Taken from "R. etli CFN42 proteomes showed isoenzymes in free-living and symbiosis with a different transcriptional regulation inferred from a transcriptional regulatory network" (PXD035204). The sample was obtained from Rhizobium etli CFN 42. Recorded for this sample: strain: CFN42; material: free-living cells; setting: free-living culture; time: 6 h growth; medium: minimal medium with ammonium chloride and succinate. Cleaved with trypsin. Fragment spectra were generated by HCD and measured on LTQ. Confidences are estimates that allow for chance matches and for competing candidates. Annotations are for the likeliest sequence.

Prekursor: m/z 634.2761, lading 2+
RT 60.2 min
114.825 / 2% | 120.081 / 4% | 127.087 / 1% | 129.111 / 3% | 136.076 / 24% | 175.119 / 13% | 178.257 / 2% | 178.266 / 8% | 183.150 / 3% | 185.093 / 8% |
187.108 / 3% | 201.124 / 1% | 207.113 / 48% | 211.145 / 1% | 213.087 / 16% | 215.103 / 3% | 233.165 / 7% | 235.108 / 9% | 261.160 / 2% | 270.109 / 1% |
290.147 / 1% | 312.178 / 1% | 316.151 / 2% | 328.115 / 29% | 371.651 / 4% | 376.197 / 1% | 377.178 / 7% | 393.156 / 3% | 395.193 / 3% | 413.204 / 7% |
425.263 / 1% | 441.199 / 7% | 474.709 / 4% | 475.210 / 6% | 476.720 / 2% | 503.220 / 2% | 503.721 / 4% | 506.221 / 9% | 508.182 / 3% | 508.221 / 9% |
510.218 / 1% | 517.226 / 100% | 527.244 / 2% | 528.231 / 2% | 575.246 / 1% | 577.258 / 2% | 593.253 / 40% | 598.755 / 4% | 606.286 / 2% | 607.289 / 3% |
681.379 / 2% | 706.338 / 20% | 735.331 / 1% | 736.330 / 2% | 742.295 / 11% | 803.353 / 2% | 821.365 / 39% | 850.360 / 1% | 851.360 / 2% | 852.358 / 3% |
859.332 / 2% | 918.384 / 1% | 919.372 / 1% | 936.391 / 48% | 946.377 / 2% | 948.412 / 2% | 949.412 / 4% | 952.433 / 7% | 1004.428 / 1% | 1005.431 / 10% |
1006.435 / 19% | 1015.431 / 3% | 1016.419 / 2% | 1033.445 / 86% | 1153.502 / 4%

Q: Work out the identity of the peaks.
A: 517.226 -> y9++, 1033.445 -> y9, 936.391 -> y8, 207.113 -> a2, 593.253 -> y5, 821.365 -> y7, 328.115 -> int PDD, 136.076 -> imm. Y, 706.338 -> y6, 213.087 -> int PD, 175.119 -> y1, 508.221 -> y9-H2O++, 235.108 -> b2, 506.221 -> y4, 185.093 -> int PD-CO, 377.178 -> y3, 441.199 -> int PDDL, 598.755 -> y10++, 1015.431 -> y9-H2O, 528.231 -> int PDDLS, 803.353 -> y7-H2O, 316.151 -> int DLS, 1016.419 -> y9-NH3, 919.372 -> y8-NH3, 918.384 -> y8-H2O, 290.147 -> y2, 201.124 -> int LS, 575.246 -> y5-H2O

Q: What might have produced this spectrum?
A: AYPDDLSESDR, confident, 99%
Probably mixed in: IFGPDETESNR, 2+, precursor 632.80. Ions: 261.160 -> b2, 376.197 -> y3, 606.286 -> y5, 735.331 -> y6, 850.360 -> y7, 1004.428 -> y9